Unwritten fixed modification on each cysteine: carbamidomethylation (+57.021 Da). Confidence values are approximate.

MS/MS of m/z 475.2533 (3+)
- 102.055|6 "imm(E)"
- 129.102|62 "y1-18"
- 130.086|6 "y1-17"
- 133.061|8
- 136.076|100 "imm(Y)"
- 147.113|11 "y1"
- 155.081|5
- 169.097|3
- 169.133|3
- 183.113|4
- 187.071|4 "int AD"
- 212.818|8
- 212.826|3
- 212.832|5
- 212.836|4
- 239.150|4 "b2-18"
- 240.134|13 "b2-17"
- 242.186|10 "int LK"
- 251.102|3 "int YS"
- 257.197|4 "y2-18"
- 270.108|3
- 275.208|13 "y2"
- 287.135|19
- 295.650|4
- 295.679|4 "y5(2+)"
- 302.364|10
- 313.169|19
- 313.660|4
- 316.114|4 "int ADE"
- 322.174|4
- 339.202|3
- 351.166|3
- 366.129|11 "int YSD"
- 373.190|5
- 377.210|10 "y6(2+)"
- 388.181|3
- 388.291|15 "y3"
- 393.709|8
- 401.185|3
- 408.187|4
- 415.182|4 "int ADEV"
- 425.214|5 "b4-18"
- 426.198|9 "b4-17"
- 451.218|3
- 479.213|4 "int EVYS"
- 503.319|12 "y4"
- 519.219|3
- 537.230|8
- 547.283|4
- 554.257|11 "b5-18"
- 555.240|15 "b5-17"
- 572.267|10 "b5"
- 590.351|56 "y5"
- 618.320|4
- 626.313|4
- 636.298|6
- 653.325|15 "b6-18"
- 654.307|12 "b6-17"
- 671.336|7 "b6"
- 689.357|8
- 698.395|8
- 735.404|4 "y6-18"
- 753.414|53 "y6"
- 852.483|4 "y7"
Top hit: QKADEVYSDLKK
Confidence: 99%
Elemental formula: C62H102N16O22
Monoisotopic mass: 1422.7355 Da
Mass error: +1.8 ppm
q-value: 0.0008

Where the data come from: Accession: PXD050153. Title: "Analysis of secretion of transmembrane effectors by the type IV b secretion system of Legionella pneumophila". The sample is from Legionella pneumophila. Proteins were subjected to digestion with trypsin. Instrument: Q Exactive; fragmentation: HCD.